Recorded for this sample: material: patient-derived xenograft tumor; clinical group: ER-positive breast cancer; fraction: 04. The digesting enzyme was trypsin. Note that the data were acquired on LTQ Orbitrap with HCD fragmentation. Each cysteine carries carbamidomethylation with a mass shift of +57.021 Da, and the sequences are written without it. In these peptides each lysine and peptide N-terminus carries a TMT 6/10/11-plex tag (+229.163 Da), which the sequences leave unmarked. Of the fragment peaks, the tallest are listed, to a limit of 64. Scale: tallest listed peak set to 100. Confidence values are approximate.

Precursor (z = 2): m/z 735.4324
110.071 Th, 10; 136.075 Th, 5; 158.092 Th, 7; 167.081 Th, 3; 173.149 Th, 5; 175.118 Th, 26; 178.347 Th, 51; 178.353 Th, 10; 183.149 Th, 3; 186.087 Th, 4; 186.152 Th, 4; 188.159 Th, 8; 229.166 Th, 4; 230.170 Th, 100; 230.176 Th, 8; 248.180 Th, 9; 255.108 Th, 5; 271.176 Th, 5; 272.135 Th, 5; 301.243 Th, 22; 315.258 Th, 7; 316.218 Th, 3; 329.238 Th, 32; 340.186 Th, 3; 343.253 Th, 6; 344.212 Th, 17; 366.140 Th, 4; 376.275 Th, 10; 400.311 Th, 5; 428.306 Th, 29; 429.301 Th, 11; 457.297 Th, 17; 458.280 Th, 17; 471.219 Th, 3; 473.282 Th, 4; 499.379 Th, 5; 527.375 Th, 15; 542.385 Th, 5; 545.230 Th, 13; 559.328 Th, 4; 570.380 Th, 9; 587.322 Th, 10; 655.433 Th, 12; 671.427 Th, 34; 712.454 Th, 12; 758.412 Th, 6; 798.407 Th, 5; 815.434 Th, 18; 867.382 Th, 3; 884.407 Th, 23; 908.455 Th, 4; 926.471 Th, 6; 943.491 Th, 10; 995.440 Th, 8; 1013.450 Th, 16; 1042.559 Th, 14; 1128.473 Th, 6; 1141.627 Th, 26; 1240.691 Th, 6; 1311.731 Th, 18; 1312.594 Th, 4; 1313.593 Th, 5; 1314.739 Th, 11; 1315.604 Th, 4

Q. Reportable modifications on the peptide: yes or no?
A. The answer is no.

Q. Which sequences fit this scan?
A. VVVQGPSTGQLR (confidence 0.99)

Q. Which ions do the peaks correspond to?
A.
y1 175.118
y4 473.282
y7 758.412
y8 815.434
y9 943.491
y10 1042.559
y11 1141.627
b1 329.238
b2 428.306
b3 527.375
b4 655.433
b5 712.454
y1-NH3 158.092
y2-NH3 271.176
y8-NH3 798.407
y9-NH3 926.471
a1 301.243
a2 400.311
a3 499.379
int PSTGQ 471.219
cleaved tag 230.170